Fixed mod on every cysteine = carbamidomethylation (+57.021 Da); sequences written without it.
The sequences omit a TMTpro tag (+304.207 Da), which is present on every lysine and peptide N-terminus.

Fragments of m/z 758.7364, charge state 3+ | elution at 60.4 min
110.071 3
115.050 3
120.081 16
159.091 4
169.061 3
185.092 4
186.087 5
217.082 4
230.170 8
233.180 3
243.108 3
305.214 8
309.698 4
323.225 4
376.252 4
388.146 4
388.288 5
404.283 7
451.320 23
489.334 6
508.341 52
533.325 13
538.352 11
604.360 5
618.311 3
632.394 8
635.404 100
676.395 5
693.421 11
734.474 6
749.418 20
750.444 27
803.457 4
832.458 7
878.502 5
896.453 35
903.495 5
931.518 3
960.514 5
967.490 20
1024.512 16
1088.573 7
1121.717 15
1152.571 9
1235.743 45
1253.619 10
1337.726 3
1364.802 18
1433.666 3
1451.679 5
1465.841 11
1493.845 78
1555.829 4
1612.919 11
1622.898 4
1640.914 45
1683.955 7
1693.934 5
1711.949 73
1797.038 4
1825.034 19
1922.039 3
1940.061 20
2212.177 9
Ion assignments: y1 +K (451.320), y2 +S (538.352), y3 +P (635.404), y4 +V (734.474), b1 +A (376.252), b2 +L (489.334), b4 +EM (749.418), b5 +M[Oxidation] (896.453), b6 +A (967.490), b7 +G (1024.512), b8 +Q (1152.571), b9 +T (1253.619), b5-CH4SO (832.458), b6-CH4SO (903.495), b7-CH4SO (960.514), b8-CH4SO (1088.573), b11-H2O (1451.679), tag ion (305.214)
Proposed peptide: ALEMM[Oxidation]AGQTTDAVPSK
How sure: 98%
Mods: oxidation on M5 | Chemical formula: C84[13C]14H166N20[15N]4O32S2 | Calculated mass: 2273.1893 Da | Mass error: -0.8 ppm | Source protein: Microtubule-associated protein 4 (Map4, Q5M7W5) | Residues: 240-255 | Taxon: Rattus norvegicus | Neutral mass: 2273.187 Da | Residues whose order the peaks leave open: E3-M4, T10-A12

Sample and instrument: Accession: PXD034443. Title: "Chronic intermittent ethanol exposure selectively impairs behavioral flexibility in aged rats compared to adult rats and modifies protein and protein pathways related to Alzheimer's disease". The sample originates from Rattus norvegicus. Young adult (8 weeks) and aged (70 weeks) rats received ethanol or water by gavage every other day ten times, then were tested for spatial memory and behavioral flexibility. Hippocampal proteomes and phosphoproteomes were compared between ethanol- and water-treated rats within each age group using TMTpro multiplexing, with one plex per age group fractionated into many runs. The sample: material: hippocampus; time: young adult (8 weeks old at start); tmt mix: ethanol gavage and water gavage rats; fraction: 23. Protease used: trypsin. Run on Q Exactive HF.